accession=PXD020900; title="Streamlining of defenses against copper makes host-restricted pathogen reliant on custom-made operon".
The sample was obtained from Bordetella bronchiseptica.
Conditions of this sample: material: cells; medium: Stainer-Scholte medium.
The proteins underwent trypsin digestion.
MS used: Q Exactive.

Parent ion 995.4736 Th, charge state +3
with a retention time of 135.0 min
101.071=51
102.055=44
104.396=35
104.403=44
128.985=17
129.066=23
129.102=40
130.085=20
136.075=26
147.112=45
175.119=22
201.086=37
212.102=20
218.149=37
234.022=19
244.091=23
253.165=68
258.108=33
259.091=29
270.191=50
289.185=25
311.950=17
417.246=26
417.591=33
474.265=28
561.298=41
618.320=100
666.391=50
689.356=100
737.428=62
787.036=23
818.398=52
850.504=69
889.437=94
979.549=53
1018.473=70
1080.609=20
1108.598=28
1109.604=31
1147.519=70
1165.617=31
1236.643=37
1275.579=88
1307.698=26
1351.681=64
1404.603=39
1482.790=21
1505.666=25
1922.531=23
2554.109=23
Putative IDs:
  IRPEAVALEEGADQTEGAEEAEAGSGGAAAK 99%
Calculated mass: 2983.4007 Da
Matched intensity: 81%
Bond coverage: 23 of 30
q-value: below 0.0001
Order not shown by the fragments: I1-R2, P3-V6, T15-E16, G17-A18, G27-A28
Labelled peaks: 618.320 = y8, 689.356 = y9, 889.437 = y11, 1275.579 = y15, 1147.519 = y13, 1018.473 = y12, 850.504 = b8, 253.165 = b2-NH3, 1351.681 = b13, 737.428 = b7, 979.549 = b9, 818.398 = y10, 101.071 = imm. Q, 270.191 = b2, 666.391 = b6, 147.112 = y1, 102.055 = imm. E, 561.298 = y7, 129.102 = y1-H2O, 1236.643 = b12, 218.149 = y2, 201.086 = EA internal, 258.108 = EGA internal, 1165.617 = b11, 1109.604 = b10 isotope, 259.091 = EE internal, 474.265 = y6, 1108.598 = b10, 417.246 = y5, 289.185 = y3, 1505.666 = y17, 129.066 = GA internal, 244.091 = DQ internal, 175.119 = b3-H2O 2+, 130.085 = y1-NH3